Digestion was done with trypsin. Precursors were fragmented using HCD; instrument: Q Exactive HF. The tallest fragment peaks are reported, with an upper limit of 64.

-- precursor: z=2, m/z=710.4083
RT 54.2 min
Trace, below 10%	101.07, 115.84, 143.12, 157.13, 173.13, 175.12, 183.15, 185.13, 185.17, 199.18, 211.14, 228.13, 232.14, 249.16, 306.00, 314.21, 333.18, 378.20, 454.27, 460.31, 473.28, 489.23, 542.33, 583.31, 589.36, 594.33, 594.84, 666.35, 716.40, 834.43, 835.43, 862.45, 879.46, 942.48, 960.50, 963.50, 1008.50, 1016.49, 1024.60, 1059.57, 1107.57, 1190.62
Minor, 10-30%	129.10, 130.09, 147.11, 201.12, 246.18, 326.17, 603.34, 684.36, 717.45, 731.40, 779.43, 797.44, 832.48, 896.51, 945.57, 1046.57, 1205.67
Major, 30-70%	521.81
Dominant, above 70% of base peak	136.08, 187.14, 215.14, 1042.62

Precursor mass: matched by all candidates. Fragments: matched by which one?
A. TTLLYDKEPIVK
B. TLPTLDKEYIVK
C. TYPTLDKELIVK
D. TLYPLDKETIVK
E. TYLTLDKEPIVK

D, TLYPLDKETIVK.

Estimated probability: 99%
Explained peaks:
m/z 129.10: y1-H2O
m/z 130.09: y1-NH3
m/z 136.08: immonium Y
m/z 147.11: y1
m/z 183.15: int PL-CO
m/z 187.14: a2
m/z 211.14: int PL
m/z 215.14: b2
m/z 246.18: y2
m/z 314.21: int TIV
m/z 326.17: int PLD
m/z 378.20: b3
m/z 454.27: int PLDK
m/z 460.31: y4
m/z 473.28: y8²⁺
m/z 489.23: int YPLD
m/z 521.81: y9²⁺
m/z 583.31: int PLDKE
m/z 589.36: y5
m/z 594.33: y10-H2O²⁺
m/z 603.34: y10²⁺
m/z 684.36: int PLDKET
m/z 717.45: y6
m/z 832.48: y7
m/z 945.57: y8
m/z 960.50: b8
m/z 1024.60: y9-H2O
m/z 1042.62: y9
m/z 1205.67: y10